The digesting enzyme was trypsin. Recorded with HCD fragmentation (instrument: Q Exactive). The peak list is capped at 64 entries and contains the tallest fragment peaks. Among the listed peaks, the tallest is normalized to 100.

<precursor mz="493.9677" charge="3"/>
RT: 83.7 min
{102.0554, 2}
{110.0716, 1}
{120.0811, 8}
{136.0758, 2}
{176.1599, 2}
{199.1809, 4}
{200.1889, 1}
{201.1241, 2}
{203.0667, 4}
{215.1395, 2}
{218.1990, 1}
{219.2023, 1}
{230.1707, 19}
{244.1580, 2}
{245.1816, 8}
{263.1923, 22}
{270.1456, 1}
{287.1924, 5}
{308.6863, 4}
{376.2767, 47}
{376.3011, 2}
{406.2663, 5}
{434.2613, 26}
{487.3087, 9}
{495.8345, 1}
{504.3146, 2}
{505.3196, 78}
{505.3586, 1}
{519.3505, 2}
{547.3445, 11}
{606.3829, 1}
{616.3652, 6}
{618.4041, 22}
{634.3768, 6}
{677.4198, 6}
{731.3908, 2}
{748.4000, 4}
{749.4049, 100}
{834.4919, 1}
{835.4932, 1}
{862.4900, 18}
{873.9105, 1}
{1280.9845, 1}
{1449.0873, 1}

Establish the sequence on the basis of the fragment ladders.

Taking the precursor at m/z 493.9677 with its charge of 3+, we get a neutral mass of 1478.881 Da.

With water plus a proton (19.018) as the starting point, the y ladder from the C-terminus reads:
y1 376.2767: +357.2589 = K(+229.16)
y2 505.3196: +129.0429 = E
y3 618.4041: +113.0845 = L/I
Mass difference, last y ion to MH+: 861.48 = a stretch of undetermined residues

Starting from a proton (1.007), the b series reads from the N-terminus:
b1 287.1924: +286.1851 = G with the terminal +229.16
b2 434.2613: +147.0689 = F
b3 547.3445: +113.0832 = L/I
b4 634.3768: +87.0323 = S
b5 749.4049: +115.0281 = D
b6 862.4900: +113.0851 = L/I
Between the last b ion and the whole peptide (MH+ - H2O): 599.39 = a stretch of undetermined residues

The matched peptide is (tmt)-GFLSDLLEK(tmt), calculated mass 1478.875 Da. Caveat: nothing in these steps tells L from I.

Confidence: 99%
Annotated peaks:
749.4049	b5
505.3196	y2
376.2767	y1
434.2613	b2
618.4041	y3
230.1707	intact tag
862.4900	b6
547.3445	b3
487.3087	y2-18
120.0811	F immonium
634.3768	b4
616.3652	b4-18
406.2663	a2
287.1924	b1
203.0667	internal SD
244.1580	y2-18(2+)
102.0554	E immonium
519.3505	a3
201.1241	internal LS
731.3908	b5-18
834.4919	a6
606.3829	a4